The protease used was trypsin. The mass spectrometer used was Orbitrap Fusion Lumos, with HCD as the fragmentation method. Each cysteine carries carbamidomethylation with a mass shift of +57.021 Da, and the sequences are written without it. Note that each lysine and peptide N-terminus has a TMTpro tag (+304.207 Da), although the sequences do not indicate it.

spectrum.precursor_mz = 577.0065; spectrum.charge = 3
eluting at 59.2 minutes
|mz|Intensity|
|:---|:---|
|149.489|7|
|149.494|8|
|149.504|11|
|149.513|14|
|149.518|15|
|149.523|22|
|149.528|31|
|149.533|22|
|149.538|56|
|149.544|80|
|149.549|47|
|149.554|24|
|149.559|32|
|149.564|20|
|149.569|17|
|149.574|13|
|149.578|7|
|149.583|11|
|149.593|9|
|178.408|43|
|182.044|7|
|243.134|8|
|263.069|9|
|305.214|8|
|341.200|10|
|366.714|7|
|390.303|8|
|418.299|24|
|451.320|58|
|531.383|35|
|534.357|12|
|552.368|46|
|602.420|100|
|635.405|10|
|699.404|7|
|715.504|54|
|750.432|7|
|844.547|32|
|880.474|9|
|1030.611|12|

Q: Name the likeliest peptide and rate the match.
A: ILALEADM[Oxidation]TK
Match probability: 99%

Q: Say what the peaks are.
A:
- internal LE, 243.134
- internal DM[Oxidation], 263.069
- cleaved tag, 305.214
- y3-H2O++, 341.200
- a1, 390.303
- b1, 418.299
- y1, 451.320
- b2, 531.383
- y2-H2O, 534.357
- y2, 552.368
- b3, 602.420
- y3-CH4SO, 635.405
- y3, 699.404
- b4, 715.504
- y4-CH4SO, 750.432
- b5, 844.547
- b7, 1030.611

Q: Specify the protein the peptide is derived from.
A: Angiomotin-like protein 1 (AMOTL1, Q8IY63), residues 677 to 686 (shared; other genes: 2).

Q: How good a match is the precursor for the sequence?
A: m/z (calc) = 577.0069; error = -0.7 ppm.

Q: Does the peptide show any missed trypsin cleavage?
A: No, none.